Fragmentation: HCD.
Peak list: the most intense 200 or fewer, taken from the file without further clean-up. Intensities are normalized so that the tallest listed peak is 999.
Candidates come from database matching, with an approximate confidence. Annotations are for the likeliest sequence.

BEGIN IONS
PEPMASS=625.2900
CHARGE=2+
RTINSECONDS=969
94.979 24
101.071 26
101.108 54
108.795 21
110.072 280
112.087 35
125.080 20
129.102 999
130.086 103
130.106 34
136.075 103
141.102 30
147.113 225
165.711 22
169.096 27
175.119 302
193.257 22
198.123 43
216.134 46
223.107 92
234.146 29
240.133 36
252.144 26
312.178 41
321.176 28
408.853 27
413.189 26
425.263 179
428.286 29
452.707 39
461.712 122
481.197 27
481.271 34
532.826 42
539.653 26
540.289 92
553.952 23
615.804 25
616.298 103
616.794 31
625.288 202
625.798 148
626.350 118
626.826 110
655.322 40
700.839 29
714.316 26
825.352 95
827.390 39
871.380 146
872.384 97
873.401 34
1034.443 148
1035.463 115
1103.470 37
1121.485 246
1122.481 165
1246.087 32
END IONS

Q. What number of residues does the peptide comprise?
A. A total of 10 residues.

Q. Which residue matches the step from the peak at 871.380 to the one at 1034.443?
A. Taking the difference yields 163.063, in agreement with tyrosine (Y), residue mass 163.063.

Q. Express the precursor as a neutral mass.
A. In daltons, 1248.565, from (m/z − 1.00728) × 2.

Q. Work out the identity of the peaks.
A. a1 at 101.108 | imm(H) at 110.072 | imm(R-NH3) at 112.087 | imm(Y) at 136.075 | y1 at 175.119 | b2-H2O at 198.123 | b2 at 216.134 | y2 at 312.178 | y3 at 425.263 | y4 at 540.289 | y5 at 655.322 | y7 at 871.380 | y7 iso1 at 872.384 | y8 at 1034.443 | y9-H2O at 1103.470 | y9 at 1121.485 | y9 iso1 at 1122.481

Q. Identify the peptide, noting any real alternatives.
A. KSYSEDDIHR (90%)